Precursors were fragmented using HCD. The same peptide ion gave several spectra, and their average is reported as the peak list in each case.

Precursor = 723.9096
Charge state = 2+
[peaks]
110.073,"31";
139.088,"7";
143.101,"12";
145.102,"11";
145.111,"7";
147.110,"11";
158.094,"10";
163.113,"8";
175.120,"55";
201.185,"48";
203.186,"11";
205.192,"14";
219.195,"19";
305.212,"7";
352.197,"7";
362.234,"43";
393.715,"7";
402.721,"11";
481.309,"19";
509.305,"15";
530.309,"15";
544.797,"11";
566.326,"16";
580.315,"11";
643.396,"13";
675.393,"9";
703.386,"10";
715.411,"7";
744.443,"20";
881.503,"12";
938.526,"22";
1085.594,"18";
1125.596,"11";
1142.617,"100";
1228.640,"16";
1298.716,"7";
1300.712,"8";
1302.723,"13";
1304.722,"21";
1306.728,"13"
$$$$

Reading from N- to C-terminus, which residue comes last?
R, that is, arginine.

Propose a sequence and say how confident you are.
[+304.2054]-GFGHTLGNALR, very strong

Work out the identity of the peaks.
110.073 is immonium H | 158.094 is y1-NH3+ | 175.120 is y1+ | 305.212 is intact tag | 352.197 is int. HTL | 362.234 is b1+ | 393.715 is b5-H2O++ | 402.721 is b5++ | 481.309 is a2+ | 509.305 is b2+ | 530.309 is y5+ | 544.797 is b8++ | 566.326 is b3+ | 580.315 is b9++ | 643.396 is y6+ | 675.393 is a4+ | 703.386 is b4+ | 744.443 is y7+ | 881.503 is y8+ | 938.526 is y9+ | 1085.594 is y10+

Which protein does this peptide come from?
DNA-directed RNA polymerase subunit alpha (rpoA, P0A7Z4), residues 34 to 44.

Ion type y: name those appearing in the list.
y1, y5, y6, y7, y8, y9 and y10.

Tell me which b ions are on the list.
b1, b2, b3, b4, b5, b8 and b9.